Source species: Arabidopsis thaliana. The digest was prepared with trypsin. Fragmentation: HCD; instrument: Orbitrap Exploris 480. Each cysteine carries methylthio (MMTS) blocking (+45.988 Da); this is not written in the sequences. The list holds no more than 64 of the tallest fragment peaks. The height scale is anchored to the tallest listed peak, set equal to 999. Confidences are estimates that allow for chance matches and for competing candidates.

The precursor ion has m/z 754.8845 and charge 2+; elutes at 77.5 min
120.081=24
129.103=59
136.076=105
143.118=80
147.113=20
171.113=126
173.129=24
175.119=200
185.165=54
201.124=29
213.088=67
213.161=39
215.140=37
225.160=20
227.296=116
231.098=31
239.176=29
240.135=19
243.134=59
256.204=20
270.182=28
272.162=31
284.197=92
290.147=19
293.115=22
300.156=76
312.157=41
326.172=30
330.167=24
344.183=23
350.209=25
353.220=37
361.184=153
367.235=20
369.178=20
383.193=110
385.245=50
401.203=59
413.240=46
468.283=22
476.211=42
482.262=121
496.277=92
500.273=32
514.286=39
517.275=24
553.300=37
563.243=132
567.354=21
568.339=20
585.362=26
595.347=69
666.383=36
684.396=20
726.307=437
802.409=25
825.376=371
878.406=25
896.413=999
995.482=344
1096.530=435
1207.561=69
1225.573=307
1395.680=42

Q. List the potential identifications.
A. LGIQ(deam)TVAVYSDADR, 99%

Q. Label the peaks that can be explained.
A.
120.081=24 ?
129.103=59 ?
136.076=105 immonium Y
143.118=80 a2
147.113=20 ?
171.113=126 b2
173.129=24 int. TV-CO
175.119=200 y1
185.165=54 ?
201.124=29 int. TV
213.088=67 int. Q(deam)T-H2O
213.161=39 ?
215.140=37 int. IQ(deam)-CO
225.160=20 ?
227.296=116 ?
231.098=31 int. Q(deam)T
239.176=29 ?
240.135=19 ?
243.134=59 int. IQ(deam)
256.204=20 a3
270.182=28 int. VAV
272.162=31 int. TVA
284.197=92 b3
290.147=19 y2
293.115=22 ?
300.156=76 int. GIQ(deam)
312.157=41 int. Q(deam)TV-H2O
326.172=30 int. IQ(deam)T-H2O
330.167=24 int. Q(deam)TV
344.183=23 int. IQ(deam)T
350.209=25 ?
353.220=37 ?
361.184=153 y3
367.235=20 ?
369.178=20 ?
383.193=110 ?
385.245=50 a4
401.203=59 int. GIQ(deam)T
413.240=46 b4
468.283=22 ?
476.211=42 y4
482.262=121 ?
496.277=92 b5-H2O
500.273=32 ?
514.286=39 b5
517.275=24 ?
553.300=37 ?
563.243=132 y5
567.354=21 ?
568.339=20 ?
585.362=26 ?
595.347=69 b6-H2O
666.383=36 b7-H2O
684.396=20 b7
726.307=437 y6
802.409=25 ?
825.376=371 y7
878.406=25 y8-H2O
896.413=999 y8
995.482=344 y9
1096.530=435 y10
1207.561=69 y11-H2O
1225.573=307 y11
1395.680=42 y13

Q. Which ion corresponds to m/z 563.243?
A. mz=563.243; ion=y5; description=the last 5 residues (SDADR), charge 1+

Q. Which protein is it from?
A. Methylcrotonoyl-CoA carboxylase subunit alpha, mitochondrial (MCCA, Q42523), residues 60 to 73; the same sequence is also encoded elsewhere (other genes: 2).